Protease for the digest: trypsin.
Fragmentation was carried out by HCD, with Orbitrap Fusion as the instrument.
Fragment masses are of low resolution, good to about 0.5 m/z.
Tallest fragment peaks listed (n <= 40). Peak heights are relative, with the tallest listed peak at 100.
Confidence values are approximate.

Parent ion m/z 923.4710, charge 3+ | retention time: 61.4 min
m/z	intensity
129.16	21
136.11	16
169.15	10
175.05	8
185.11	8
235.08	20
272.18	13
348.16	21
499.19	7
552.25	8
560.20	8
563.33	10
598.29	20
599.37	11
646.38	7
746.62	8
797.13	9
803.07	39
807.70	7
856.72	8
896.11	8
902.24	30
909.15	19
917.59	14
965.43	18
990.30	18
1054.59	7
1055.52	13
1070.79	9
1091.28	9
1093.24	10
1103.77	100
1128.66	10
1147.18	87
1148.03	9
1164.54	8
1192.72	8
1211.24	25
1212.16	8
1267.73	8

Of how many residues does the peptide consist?
24 residues in total.

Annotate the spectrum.
136.11  imm Y
175.05  y1
235.08  b2
348.16  b3
552.25  y4
563.33  b5
746.62  b13²⁺
803.07  y14²⁺
807.70  y21³⁺
909.15  y16²⁺
917.59  precursor-H2O³⁺
990.30  y17²⁺
1055.52  y18²⁺
1103.77  y19²⁺
1147.18  y20²⁺
1164.54  b10
1211.24  y21²⁺
1267.73  y22²⁺

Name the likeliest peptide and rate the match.
M(ox)SLKSPEYPDGRDIIVIGNDITYR 99%

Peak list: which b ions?
b2, b3, b5, b10 and b13.

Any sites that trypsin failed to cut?
Number missed: 2, directly after K4 and R12.

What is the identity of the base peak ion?
The annotation at m/z 1103.77 is y19²⁺, which stands for the last 19 residues (PEYPDGRDIIVIGNDITYR), charge 2+.